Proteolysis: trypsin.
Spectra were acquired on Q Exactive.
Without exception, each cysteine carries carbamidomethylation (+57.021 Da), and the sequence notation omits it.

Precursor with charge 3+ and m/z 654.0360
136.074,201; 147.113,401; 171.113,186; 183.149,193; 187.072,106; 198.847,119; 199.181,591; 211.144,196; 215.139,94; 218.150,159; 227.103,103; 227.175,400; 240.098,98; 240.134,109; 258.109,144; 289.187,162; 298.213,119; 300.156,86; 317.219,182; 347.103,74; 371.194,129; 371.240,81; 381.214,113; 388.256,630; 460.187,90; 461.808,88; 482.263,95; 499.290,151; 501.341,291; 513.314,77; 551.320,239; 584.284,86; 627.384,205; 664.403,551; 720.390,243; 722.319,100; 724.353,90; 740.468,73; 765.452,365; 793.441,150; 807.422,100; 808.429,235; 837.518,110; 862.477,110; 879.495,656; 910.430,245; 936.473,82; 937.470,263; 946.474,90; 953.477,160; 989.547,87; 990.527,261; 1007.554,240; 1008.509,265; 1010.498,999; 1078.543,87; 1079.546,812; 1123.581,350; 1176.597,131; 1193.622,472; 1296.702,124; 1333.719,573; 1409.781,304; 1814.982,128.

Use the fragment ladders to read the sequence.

The neutral mass of the precursor (m/z 654.0360, 3+) is 1959.086 Da.

Stepping through the y ions from the C-terminus, beginning from water plus a proton (19.018):
y1 147.113: +128.095 = K
y2 218.150: +71.037 = A
y3 289.187: +71.037 = A
y4 388.256: +99.069 = V
y5 551.320: +163.064 = Y
y6 664.403: +113.083 = L/I
y7 793.441: +129.038 = E
y8 953.477: +160.036 = C(+57.02)
y9 1010.498: +57.021 = G
y10 1123.581: +113.083 = L/I
y12 1333.719: +210.138 = a gap, perhaps L/I + P
MH+ exceeds the last y ion by 626.37, corresponding to unidentified residues

The b-ion series, read from the N-terminus, with a start of 1.007 (one proton):
b? 499.290: +498.283 = unidentified residues
b? 627.384: +128.094 = K
b? 837.518: +210.134 = a gap, perhaps L/I + P
b? 1296.702: +459.184 = unidentified residues
b? 1409.781: +113.079 = L/I

From these steps alone: {498.283}K{210.134}LGCELYVAAK. Any L could be I.

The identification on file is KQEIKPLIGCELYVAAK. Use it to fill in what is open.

498.283: KQEI, 498.280 by calculation
210.134: PL, 210.137 by calculation
The peptide's calculated mass is 1959.086 Da.

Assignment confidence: 99%
Identified fragments: immonium Y 136.074, y1 147.113, int(PL-CO) 183.149, int(LI-CO) 199.181, int(PL) 211.144, y2 218.150, int(LI) 227.175, int(QE-H2O) 240.098, b2-NH3 240.134, int(QE) 258.109, y3 289.187, int(GCE) 347.103, int(QEI) 371.194, y4 388.256, int(IGCE) 460.187, b4-NH3 482.263, b4 499.290, y5 551.320, b5 627.384, y6 664.403, y7 793.441, b7 837.518, y8 953.477, y9 1010.498, y10 1123.581, b11 1296.702, y12 1333.719, b12 1409.781, y16-NH3 1814.982
Further peaks fit a co-eluting peptide: LGEQNTYIAGLK (2+), giving b2 171.113, b3 300.156, y3 317.219, y5 501.341, y7 765.452, y8 879.495, y9 1007.554, y11 1193.622